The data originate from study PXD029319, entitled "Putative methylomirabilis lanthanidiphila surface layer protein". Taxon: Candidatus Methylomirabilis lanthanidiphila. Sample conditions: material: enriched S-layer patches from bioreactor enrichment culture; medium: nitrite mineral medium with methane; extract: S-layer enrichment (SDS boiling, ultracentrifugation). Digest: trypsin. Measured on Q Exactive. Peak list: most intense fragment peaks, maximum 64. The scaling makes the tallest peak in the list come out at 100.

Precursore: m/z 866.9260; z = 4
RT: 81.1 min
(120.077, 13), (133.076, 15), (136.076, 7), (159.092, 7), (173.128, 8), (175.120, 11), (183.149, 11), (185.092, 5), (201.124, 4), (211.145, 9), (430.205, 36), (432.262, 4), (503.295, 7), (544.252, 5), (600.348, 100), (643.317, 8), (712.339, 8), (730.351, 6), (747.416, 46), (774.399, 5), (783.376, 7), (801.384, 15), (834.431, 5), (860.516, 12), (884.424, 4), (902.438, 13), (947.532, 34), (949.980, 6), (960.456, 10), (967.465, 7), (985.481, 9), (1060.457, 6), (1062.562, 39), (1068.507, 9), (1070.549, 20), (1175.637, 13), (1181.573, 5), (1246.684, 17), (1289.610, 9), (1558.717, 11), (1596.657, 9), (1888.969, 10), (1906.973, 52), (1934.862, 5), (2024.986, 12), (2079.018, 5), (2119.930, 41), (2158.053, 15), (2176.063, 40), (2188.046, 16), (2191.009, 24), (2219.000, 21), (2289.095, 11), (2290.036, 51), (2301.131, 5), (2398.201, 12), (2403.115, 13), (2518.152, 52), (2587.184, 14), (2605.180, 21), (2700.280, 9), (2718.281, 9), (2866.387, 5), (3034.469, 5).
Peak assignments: 173.128 [internal SL-CO]; 175.120 [y1]; 183.149 [internal PL-CO]; 201.124 [internal SL]; 211.145 [internal PL]; 430.205 [b4]; 432.262 [y4]; 503.295 [y5]; 544.252 [b6]; 600.348 [y6]; 643.317 [b7]; 712.339 [b8-H2O]; 730.351 [b8]; 747.416 [y7]; 783.376 [b9-H2O]; 801.384 [b9]; 884.424 [b10-H2O]; 902.438 [b10]; 947.532 [y9]; 985.481 [b11-H2O]; 1060.457 [b22^2+]; 1062.562 [y10]; 1175.637 [y11]; 1246.684 [y12]; 1289.610 [b14]; 1596.657 [b17]; 1934.862 [b20]; 2079.018 [y20]; 2119.930 [b22]; 2158.053 [y21-H2O]; 2176.063 [y21]; 2191.009 [a23]; 2219.000 [b23]; 2290.036 [b24]; 2403.115 [b25]; 2518.152 [b26]; 2587.184 [b27-H2O]; 2605.180 [b27]; 2700.280 [b28-H2O]; 2718.281 [b28]
Call: RSADGGVSATTTANPGDPLQANVAIDSLFPAASVR, carrying a calcium ion in place of two protons (+37.947 Da) at an undetermined site
How sure: 0.90
Protein's organism: Candidatus Methylomirabilis | Neutral mass: 3463.675 Da